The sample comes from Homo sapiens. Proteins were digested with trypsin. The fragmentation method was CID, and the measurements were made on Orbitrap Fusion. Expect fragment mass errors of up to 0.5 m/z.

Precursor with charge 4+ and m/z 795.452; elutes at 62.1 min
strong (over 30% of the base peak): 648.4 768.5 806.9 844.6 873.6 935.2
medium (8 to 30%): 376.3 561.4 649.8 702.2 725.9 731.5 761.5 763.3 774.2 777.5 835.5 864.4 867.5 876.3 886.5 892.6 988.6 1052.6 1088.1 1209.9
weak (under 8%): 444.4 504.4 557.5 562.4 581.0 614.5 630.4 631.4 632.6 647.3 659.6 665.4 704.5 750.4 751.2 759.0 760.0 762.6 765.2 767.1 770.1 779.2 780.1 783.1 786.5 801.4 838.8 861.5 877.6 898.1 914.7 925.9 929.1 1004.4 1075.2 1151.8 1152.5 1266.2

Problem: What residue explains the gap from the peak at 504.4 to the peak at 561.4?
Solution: The gap is 57.0, which matches glycine (G), residue mass 57.0.

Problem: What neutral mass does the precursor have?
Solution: Applying (m/z − 1.00728) × 4 yields 3177.779 Da.

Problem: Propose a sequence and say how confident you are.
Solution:
  [TMT6plex]-K[TMT6plex]SEK[TMT6plex]PLENGTGFQAQDISGQK[TMT6plex] | confident, 99%

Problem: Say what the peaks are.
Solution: 844.6 (b17+++); 806.9 (b16+++); 873.6 (b18+++); 648.4 (y4); 768.5 (b15+++); 935.2 (b20+++); 702.2 (b13+++); 725.9 (b14+++); 561.4 (y3); 886.5 (b10++); 1088.1 (b14++); 1209.9 (b16++); 892.6 (b19+++); 1052.6 (b13++); 761.5 (y5); 988.6 (b12++); 376.3 (y1); 504.4 (y2); 786.5 (b3-NH3); 562.4 (y3 iso1); 1266.2 (b17++); 762.6 (y5 iso1); 704.5 (y11++); 581.0 (b4++); 630.4 (y4-H2O)

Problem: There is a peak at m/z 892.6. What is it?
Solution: Ion: b19+++. m/z: 892.6. Corresponds to the first 19 residues (KSEKPLENGTGFQAQDISG), charge 3+.